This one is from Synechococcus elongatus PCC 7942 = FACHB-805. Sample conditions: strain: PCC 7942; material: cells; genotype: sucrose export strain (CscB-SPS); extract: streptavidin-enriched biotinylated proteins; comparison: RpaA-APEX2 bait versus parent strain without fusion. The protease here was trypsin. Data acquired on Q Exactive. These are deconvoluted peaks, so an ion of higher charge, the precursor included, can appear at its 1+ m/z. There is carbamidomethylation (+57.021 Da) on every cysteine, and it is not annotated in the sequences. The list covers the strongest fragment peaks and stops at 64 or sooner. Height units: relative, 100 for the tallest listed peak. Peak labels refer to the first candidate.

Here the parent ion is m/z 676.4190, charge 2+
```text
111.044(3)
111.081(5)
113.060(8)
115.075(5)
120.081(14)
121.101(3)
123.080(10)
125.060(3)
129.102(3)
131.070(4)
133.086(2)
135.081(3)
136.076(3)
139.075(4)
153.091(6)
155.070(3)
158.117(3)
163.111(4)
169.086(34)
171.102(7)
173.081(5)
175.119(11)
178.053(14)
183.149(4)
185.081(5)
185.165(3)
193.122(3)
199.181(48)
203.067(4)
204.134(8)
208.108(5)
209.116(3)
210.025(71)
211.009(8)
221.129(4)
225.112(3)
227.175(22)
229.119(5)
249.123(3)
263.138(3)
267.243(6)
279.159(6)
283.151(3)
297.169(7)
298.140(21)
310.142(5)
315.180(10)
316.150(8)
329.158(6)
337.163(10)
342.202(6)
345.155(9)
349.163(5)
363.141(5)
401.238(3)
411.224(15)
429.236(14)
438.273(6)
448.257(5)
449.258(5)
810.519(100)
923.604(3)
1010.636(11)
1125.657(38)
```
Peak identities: y_1 = 175.119, y_7 = 810.519, y_8 = 923.604, y_9 = 1010.636, y_10 = 1125.657, b_2 = 227.175, b_3 = 342.202, b_4 = 429.236, b_4-H2O = 411.224, a_2 = 199.181, a_4 = 401.238, internal DS = 203.067, internal ID = 229.119, internal IDS-H2O = 298.140, internal IDS = 316.150, internal LPIN = 438.273
Best hit: IIDSLPINLVVR [highly likely]
Mods: none; Formula: C62H110N16O17; Calculated monoisotopic mass: 1350.8235 Da; Mass error: -0.0 ppm; Explained intensity: 47%; Backbone bonds with an ion: 5 of 11; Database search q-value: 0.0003; Protein's organism: Synechococcus elongatus; Measured neutral mass: 1350.823 Da; Order taken from the database: P6-V11